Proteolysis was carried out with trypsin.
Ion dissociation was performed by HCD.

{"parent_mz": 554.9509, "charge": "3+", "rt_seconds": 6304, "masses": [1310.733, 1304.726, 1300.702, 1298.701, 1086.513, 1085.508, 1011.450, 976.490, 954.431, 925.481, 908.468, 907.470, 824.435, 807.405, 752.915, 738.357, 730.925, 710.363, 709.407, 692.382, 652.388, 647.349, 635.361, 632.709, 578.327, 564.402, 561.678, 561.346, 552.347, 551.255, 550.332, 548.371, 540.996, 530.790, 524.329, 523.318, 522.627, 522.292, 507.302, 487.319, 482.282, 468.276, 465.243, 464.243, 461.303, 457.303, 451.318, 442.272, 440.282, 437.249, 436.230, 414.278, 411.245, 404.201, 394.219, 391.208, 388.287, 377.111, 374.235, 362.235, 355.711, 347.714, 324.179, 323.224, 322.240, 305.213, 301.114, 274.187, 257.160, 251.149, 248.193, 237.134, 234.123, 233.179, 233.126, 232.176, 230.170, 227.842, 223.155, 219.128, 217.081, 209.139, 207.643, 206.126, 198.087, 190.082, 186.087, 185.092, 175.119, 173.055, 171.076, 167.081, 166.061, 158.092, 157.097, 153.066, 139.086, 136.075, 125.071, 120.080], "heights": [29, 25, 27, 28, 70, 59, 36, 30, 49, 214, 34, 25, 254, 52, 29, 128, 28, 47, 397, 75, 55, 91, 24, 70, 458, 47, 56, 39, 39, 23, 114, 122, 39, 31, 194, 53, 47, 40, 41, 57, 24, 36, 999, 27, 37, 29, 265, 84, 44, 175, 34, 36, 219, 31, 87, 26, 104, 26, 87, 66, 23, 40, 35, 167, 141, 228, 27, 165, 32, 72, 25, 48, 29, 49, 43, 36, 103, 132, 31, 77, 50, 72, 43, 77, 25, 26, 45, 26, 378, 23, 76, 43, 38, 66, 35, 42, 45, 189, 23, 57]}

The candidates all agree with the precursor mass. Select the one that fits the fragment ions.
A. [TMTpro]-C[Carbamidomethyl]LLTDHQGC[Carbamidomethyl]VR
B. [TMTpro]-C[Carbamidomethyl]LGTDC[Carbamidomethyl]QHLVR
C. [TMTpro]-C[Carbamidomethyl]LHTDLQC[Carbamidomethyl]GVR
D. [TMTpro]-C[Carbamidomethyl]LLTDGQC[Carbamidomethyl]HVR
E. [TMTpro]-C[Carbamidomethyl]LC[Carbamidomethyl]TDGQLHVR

Choose E, [TMTpro]-C[Carbamidomethyl]LC[Carbamidomethyl]TDGQLHVR. Matched b and y ions: 5 for A, 9 for B, 5 for C, 7 for D and 15 for E.

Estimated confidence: high, 99%
Ion assignments: 465.243 is b1, 578.327 is b2, 709.407 is y6, 175.119 is y1, 824.435 is y7, 305.213 is intact tag, 411.245 is y3, 925.481 is y8, 524.329 is y4, 437.249 is a1, 274.187 is y2, 738.357 is b3, 550.332 is a2, 394.219 is y3-NH3, 206.126 is y3^2+, 692.382 is y6-NH3, 209.139 is internal HV-CO, 251.149 is internal LH, 1086.513 is y9 isotope, 158.092 is y1-NH3, 1085.508 is y9, 652.388 is y5, 807.405 is y7-NH3, 217.081 is internal TD, 954.431 is b5, 237.134 is internal HV, 710.363 is a3, 186.087 is internal GQ, 507.302 is y4-NH3, 1011.450 is b6, 436.230 is internal GQLH, 257.160 is y2-NH3, 223.155 is internal LH-CO, 301.114 is internal DGQ, 377.111 is internal C[Carbamidomethyl]TD, 907.470 is y8-H2O, 635.361 is y5-NH3, 173.055 is internal DG